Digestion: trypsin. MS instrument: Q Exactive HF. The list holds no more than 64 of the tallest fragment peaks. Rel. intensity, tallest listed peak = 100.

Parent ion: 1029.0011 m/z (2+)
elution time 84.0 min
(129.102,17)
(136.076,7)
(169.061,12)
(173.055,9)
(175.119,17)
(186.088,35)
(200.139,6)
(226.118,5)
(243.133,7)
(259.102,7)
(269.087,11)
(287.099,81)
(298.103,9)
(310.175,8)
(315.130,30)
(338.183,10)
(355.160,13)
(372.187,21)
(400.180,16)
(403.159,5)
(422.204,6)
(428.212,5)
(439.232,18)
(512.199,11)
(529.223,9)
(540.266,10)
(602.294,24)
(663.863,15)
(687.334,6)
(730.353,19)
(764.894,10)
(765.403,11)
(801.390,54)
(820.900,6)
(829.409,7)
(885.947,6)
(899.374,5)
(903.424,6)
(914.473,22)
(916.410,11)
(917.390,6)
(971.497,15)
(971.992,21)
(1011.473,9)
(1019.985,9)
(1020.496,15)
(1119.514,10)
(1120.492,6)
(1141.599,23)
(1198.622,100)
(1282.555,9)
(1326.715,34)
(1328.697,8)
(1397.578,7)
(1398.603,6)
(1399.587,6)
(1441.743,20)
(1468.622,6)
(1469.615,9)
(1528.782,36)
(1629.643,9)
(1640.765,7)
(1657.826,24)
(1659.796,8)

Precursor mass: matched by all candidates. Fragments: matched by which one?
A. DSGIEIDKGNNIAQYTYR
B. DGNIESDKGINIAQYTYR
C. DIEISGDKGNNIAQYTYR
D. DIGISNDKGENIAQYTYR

B (DGNIESDKGINIAQYTYR). The b and y ion matches total 8 for A, 23 for B, 8 for C and 8 for D.

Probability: 99%
Peak annotations:
y(10)	1198.622
b(3)	287.099
y(6)	801.390
y(13)	1528.782
y(11)	1326.715
y(14)	1657.826
y(4)	602.294
y(9)	1141.599
y(7)	914.473
a(4)	372.187
y(17)++ isotope	971.992
y(12)	1441.743
y(5)	730.353
y(3)	439.232
y(1)	175.119
b(4)	400.180
y(11)++	663.863
y(17)++	971.497
precursor-NH3++	1020.496
b(5)-NH3	512.199
b(9)	916.410
b(3)-H2O	269.087
y(13)++ isotope	765.403
y(13)++	764.894
y(2)	338.183
b(10)-H2O	1011.473
b(5)	529.223
precursor-H2O++	1019.985
b(2)	173.055
a(3)	259.102
IE internal	243.133
y(14)++	829.409
imm Y	136.076
y(15)++	885.947
y(14)-NH3++	820.900
y(3)-NH3	422.204
b(9)-NH3	899.374
Further peaks fit a co-eluting peptide: GQELC(cam)ADYSENTFTEYK, 2+, precursor 1027.94. Ions: b(2) 186.088, y(2) 310.175, b(3) 315.130, b(4) 428.212, y(4) 540.266, y(5) 687.334